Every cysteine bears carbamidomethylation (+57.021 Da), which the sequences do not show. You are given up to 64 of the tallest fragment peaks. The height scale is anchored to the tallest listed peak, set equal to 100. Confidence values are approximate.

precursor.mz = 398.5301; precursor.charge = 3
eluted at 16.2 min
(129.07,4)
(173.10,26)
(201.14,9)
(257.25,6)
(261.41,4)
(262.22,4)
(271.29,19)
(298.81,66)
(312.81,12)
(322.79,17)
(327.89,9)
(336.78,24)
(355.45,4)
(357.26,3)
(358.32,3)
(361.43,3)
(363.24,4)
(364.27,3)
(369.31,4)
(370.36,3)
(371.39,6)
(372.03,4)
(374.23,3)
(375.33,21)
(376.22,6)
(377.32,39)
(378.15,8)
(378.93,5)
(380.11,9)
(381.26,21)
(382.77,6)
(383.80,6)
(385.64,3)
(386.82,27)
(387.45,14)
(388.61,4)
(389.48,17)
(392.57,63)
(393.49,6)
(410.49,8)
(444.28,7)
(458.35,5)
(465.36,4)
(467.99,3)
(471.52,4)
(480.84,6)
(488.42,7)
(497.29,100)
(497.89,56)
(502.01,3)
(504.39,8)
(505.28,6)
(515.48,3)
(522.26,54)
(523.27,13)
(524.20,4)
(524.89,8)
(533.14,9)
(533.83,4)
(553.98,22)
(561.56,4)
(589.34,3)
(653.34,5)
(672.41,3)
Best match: SLRSPMM[+15.9949]NNK
Probability correct: 99%
Other possibilities: none found
Matched intensity: 44%; Bond coverage: 6 of 9; Neutral mass: 1192.568 Da
Assignments: 173.10 [a2] | 201.14 [b2] | 271.29 [b5^2] | 336.78 [b6^2] | 375.33 [y3] | 376.22 [y3 13C] | 392.57 [precursor-H2O^3] | 444.28 [b4] | 497.29 [y8^2] | 522.26 [y4] | 523.27 [y4 13C] | 553.98 [y9^2] | 653.34 [y5] | 672.41 [b6]

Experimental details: How were the spectra acquired? On Orbitrap Fusion ETD, using CID. Expect fragment mass errors of up to 0.5 m/z. These are synthetic peptides, not a digest.